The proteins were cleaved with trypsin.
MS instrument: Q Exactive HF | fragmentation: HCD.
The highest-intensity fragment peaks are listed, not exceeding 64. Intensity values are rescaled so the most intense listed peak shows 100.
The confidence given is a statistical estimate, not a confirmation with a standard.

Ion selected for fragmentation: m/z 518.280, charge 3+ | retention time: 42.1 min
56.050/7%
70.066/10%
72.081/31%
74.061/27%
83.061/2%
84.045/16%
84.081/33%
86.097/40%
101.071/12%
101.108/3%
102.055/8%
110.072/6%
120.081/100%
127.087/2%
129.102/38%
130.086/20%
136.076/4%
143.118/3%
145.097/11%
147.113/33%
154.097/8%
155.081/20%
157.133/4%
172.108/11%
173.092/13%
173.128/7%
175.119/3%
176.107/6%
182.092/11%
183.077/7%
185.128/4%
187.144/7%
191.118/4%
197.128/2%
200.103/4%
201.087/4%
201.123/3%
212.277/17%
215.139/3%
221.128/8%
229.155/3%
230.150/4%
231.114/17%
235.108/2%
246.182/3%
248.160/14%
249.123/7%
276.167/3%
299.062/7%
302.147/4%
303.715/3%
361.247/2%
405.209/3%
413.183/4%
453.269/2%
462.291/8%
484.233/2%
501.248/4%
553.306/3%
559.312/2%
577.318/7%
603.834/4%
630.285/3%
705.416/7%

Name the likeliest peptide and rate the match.
QAFTAETVKDTLTK
Posterior probability: 0.99

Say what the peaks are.
72.081 → immonium V
74.061 → y1^2
84.045 → immonium E-H2O
84.081 → immonium K-NH3
86.097 → immonium L/I
101.071 → a1
101.108 → immonium K
102.055 → immonium E
120.081 → immonium F
129.102 → y1-H2O
130.086 → y1-NH3
145.097 → int TA-CO
147.113 → y1
155.081 → int TA-H2O
172.108 → a2
173.092 → int TA
173.128 → int TV-CO
182.092 → b2-H2O
183.077 → b2-NH3
187.144 → int TL-CO
197.128 → int TL-H2O
200.103 → b2
201.087 → int AE
201.123 → int TV
215.139 → int TL
221.128 → int FT-CO
230.150 → y2-H2O
231.114 → int FT-H2O
248.160 → y2
249.123 → int FT
361.247 → y3
453.269 → y8^2
462.291 → y4
501.248 → b5-H2O
553.306 → y10^2
559.312 → y5-H2O
577.318 → y5
603.834 → y11^2
630.285 → b6-H2O
705.416 → y6

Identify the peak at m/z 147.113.
The ion at m/z 147.113 is y1, corresponding to the last residue (K), charge 1+.

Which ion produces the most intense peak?
At m/z 120.081: immonium F, corresponding to the immonium ion of phenylalanine.

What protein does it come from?
Malonyl CoA-acyl carrier protein transacylase (R53137_KAKDMLNK_00840, A0ABM9MUP9), residues 233 to 246; it is shared, with other genes numbering 1.

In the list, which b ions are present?
b2.